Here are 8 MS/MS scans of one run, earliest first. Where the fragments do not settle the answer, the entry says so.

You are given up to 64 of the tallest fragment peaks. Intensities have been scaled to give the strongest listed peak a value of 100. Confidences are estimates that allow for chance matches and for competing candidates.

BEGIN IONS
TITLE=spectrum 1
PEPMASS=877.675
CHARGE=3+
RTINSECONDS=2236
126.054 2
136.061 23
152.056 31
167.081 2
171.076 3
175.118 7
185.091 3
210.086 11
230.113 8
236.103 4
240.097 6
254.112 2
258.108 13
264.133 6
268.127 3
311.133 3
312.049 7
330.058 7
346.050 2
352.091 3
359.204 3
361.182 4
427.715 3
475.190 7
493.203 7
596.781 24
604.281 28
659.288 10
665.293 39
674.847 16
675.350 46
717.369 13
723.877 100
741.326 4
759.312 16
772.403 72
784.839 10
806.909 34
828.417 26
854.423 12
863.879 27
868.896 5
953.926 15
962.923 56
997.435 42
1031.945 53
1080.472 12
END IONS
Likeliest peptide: SST[Phospho]PSS[Phospho]PTGTSSSDSGGHHIGWGER (about even, 40%) / SS[Phospho]TPSS[Phospho]PTGTSSSDSGGHHIGWGER (less likely, 25%) / S[Phospho]STPSS[Phospho]PTGTSSSDSGGHHIGWGER (less likely, 20%)
Species: Homo sapiens
Peak assignments for the first candidate:
y1: 175.118
b3-H3PO4: 258.108
int. PSS[Phospho]: 352.091
y3: 361.182
y7²⁺: 427.715
y11²⁺: 596.781
y5: 604.281
y6: 717.369
y14²⁺: 741.326
y22³⁺: 759.312
y15²⁺: 784.839
y7: 854.423
y17²⁺: 863.879
y19-H2O²⁺: 953.926
y19²⁺: 962.923
y20-H3PO4²⁺: 997.435

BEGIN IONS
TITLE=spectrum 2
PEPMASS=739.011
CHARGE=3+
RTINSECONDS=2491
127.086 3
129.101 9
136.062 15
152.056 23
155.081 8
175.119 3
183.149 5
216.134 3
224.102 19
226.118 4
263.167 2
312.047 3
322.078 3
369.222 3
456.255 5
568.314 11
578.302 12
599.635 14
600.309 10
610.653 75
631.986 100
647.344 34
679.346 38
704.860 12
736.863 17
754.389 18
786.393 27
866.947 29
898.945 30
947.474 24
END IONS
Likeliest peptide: S[Phospho]PGPPQVDGTPTM[Oxidation]SLERPPR (highly likely, 90%)
PTMs: phosphorylation on S1 and oxidation on M13; Calculated monoisotopic mass: 2214.0140 Da; Bond coverage: 9 of 19; Species: Homo sapiens
Peak assignments:
y1: 175.119
b3-H3PO4: 224.102
y4²⁺: 263.167
b3: 322.078
y3: 369.222
y10-CH4SO²⁺: 568.314
y10²⁺: 600.309
y17³⁺: 631.986
y12-CH4SO²⁺: 647.344
y12²⁺: 679.346
y13-CH4SO²⁺: 704.860
y13²⁺: 736.863
y14-CH4SO²⁺: 754.389
y14²⁺: 786.393
y16-CH4SO²⁺: 866.947
y16²⁺: 898.945
y17²⁺: 947.474

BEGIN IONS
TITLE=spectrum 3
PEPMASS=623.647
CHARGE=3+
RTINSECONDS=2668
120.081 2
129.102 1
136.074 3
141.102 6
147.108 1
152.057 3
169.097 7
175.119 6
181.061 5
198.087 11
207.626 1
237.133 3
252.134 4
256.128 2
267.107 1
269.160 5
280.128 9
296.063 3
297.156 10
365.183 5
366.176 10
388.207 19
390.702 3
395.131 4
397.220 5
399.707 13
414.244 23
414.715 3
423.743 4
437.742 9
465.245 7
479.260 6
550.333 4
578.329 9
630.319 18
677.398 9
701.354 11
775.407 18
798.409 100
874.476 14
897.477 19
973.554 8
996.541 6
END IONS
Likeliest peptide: S[Phospho]QVLVEHVVPASEPAAR (almost certain, 99%)
PTMs: phosphorylation on S1; Calculated monoisotopic mass: 1867.9193 Da; Bond coverage: 9 of 16; Species: Homo sapiens
Peak assignments:
int. PA-CO: 141.102
int. PA: 169.097
y1: 175.119
b2-H3PO4: 198.087
y4²⁺: 207.626
int. HV: 237.133
int. PAS: 256.128
int. EH: 267.107
b2: 296.063
b3-H3PO4: 297.156
int. VEH: 366.176
b7-H3PO4²⁺: 388.207
y8-H2O²⁺: 390.702
b3: 395.131
y4-NH3: 397.220
y8²⁺: 399.707
y4: 414.244
b8-H3PO4²⁺: 437.742
int. VEHV: 465.245
int. LVEH: 479.260
y6: 630.319
y7: 701.354
b7-H3PO4: 775.407
y8: 798.409
b8-H3PO4: 874.476
y9: 897.477
y10: 996.541

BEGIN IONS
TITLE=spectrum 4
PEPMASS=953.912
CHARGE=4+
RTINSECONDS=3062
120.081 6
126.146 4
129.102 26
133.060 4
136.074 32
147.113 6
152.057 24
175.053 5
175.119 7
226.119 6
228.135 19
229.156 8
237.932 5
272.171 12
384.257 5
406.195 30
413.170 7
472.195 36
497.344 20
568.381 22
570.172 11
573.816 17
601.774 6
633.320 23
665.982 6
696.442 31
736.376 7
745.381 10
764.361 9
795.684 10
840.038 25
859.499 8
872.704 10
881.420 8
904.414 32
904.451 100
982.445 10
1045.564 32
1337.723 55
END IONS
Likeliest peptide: KAALLAQYADVTDEEDEADEKDDS[Phospho]GATTM[Oxidation]NIGSDK (about even, 55%) / KAALLAQYADVT[Phospho]DEEDEADEKDDSGATTM[Oxidation]NIGSDK (less likely, 20%) / KAALLAQYADVTDEEDEADEKDDSGAT[Phospho]TM[Oxidation]NIGSDK (less likely, 5%)
Species: Homo sapiens
Peak assignments for the first candidate:
y1-H2O: 129.102
imm. Y: 136.074
y1: 147.113
b4: 384.257
y4: 406.195
b5: 497.344
b6: 568.381
y6: 633.320
b7: 696.442
b14-H2O²⁺: 736.376
b14²⁺: 745.381
b8: 859.499
y9: 982.445
b10: 1045.564

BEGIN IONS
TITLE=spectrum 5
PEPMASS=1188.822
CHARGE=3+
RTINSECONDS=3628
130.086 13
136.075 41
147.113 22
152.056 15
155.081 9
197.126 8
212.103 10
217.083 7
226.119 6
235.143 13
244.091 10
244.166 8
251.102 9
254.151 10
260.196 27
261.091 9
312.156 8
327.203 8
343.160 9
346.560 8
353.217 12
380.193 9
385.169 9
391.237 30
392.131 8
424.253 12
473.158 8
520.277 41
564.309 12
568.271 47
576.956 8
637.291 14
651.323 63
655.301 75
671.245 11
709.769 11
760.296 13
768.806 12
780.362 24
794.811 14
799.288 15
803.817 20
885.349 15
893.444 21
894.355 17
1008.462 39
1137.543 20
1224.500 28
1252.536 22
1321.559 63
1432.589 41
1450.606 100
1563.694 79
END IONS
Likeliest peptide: STEHLSPNDNENDTSYVIES[Phospho]DEDLEMEMLK (almost certain, 99%)
PTMs: phosphorylation on S20; Calculated monoisotopic mass: 3563.4481 Da; Bond coverage: 12 of 29; Species: Homo sapiens
Peak assignments:
y1-NH3: 130.086
imm. Y: 136.075
y1: 147.113
int. PN: 212.103
int. NE: 244.091
int. SY: 251.102
y2: 260.196
int. EM: 261.091
int. EHL: 380.193
y3: 391.237
int. MEM: 392.131
int. NDNE: 473.158
y4: 520.277
b5: 568.271
b6-H2O: 637.291
y5: 651.323
b6: 655.301
b14-H2O²⁺: 768.806
y6: 780.362
y7: 893.444
b16-NH3²⁺: 894.355
y8: 1008.462
b11: 1224.500
y10: 1252.536
y11-H3PO4: 1321.559
y12-H3PO4: 1450.606
y13-H3PO4: 1563.694

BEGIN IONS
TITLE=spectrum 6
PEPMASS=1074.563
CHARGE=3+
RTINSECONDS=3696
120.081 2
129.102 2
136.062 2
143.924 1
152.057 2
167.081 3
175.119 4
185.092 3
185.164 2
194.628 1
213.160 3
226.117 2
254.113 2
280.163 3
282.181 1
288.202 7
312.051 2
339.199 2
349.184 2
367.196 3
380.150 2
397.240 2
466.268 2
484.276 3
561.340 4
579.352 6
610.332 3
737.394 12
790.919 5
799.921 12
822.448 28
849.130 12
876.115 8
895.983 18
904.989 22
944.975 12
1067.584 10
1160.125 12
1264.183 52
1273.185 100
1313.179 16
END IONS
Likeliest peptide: VLSPSLPGAGGAGGLVPLPGAPGGRPS[Phospho]PPNPELR (highly likely, 90%)
PTMs: phosphorylation on S27; Calculated monoisotopic mass: 3220.6758 Da; Bond coverage: 8 of 33; Species: Homo sapiens
Peak assignments:
int. SP-H2O: 167.081
y1: 175.119
int. SP: 185.092
a2: 185.164
b2: 213.160
int. PGA: 226.117
b3-H2O: 282.181
y2: 288.202
b4: 397.240
b5-H2O: 466.268
b5: 484.276
b6-H2O: 579.352
y5-H2O: 610.332
y16-H3PO4²⁺: 790.919
y7: 822.448
y18-H3PO4²⁺: 895.983
y18²⁺: 944.975
y28-H3PO4²⁺: 1264.183
y28²⁺: 1313.179

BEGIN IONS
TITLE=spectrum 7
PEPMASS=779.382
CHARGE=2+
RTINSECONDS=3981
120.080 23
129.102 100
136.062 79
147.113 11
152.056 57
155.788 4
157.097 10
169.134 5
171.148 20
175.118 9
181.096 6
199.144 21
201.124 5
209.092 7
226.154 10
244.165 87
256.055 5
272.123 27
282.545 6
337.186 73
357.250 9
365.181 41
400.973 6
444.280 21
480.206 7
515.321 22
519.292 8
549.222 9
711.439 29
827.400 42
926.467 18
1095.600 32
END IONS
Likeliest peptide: [Gln->pyro-Glu]-QPGVDSLS[Phospho]PVASLPK (more likely than not, 75%) / [Gln->pyro-Glu]-QPGVDS[Phospho]LSPVASLPK (less likely, 25%)
Species: Homo sapiens
Peak assignments for the first candidate:
y1-H2O: 129.102
y1: 147.113
a2: 181.096
b2: 209.092
y2-H2O: 226.154
y2: 244.165
int. GVD: 272.123
a4: 337.186
y3: 357.250
b4: 365.181
y4: 444.280
b5: 480.206
y5: 515.321
y7: 711.439
y11-H3PO4: 1095.600

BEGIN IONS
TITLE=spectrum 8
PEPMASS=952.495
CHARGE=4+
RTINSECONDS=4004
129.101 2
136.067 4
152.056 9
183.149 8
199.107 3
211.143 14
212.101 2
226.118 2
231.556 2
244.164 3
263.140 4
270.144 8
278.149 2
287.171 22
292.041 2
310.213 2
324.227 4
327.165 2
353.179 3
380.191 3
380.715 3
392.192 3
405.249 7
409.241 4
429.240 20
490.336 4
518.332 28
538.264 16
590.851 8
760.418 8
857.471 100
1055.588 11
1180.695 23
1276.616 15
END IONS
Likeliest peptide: ASPAT[Phospho]QPPPLLPPSATGPDATVGGPAPTPLLPPSATASVK (less likely, 25%) / AS[Phospho]PATQPPPLLPPSATGPDATVGGPAPTPLLPPSATASVK (less likely, 15%) / ASPATQPPPLLPPS[Phospho]ATGPDATVGGPAPTPLLPPSATASVK (less likely, 5%) / ASPATQPPPLLPPSATGPDATVGGPAPT[Phospho]PLLPPSATASVK (less likely, 5%)
Peak assignments for the first candidate:
y1-H2O: 129.101
int. PL-CO: 183.149
int. PT: 199.107
int. PL: 211.143
int. GGP: 212.101
int. QP: 226.118
int. APT: 270.144
int. PLL: 324.227
b4: 327.165
int. PPSA: 353.179
y8²⁺: 380.715
int. PPPL: 405.249
y9²⁺: 429.240
int. PPPLL: 518.332
b6-H3PO4: 538.264
y12²⁺: 590.851
y8: 760.418
y9: 857.471
b11-H3PO4: 1055.588
y12: 1180.695

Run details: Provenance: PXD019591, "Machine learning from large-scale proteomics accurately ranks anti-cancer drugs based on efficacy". The origin of the sample is Homo sapiens. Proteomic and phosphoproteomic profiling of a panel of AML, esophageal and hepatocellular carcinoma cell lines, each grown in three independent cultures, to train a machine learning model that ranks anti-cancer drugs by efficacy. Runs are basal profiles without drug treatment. Conditions of this sample: material: cancer cell line. Proteolysis was carried out with trypsin. Data were collected on Q Exactive Plus.